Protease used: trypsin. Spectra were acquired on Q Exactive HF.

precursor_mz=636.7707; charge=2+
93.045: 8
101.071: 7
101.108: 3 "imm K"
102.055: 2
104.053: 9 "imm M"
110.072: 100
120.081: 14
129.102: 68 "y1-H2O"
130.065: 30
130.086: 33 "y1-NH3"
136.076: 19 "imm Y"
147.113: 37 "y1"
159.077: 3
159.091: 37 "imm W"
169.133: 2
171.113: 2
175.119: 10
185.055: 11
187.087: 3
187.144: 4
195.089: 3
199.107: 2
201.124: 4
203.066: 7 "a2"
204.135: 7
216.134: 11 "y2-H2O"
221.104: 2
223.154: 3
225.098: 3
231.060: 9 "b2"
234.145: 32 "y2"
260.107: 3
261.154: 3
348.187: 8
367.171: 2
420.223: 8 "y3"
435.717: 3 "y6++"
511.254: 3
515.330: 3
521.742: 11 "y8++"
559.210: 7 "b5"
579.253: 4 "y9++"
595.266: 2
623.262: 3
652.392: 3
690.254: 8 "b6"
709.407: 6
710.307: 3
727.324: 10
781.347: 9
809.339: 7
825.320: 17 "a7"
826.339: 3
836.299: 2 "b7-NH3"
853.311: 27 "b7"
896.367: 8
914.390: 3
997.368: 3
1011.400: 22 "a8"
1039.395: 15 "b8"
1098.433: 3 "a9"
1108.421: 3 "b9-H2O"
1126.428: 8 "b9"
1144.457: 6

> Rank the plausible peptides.
  DDGDRMYWSK (0.99)
Likely co-fragmented peptide: TQHQNTIMQVSEYSGGK, 3+, precursor 636.63. Ions: 204.135 y2 | 261.154 y3 | 348.187 y4 | 367.171 b3 | 511.254 y5 | 727.324 y7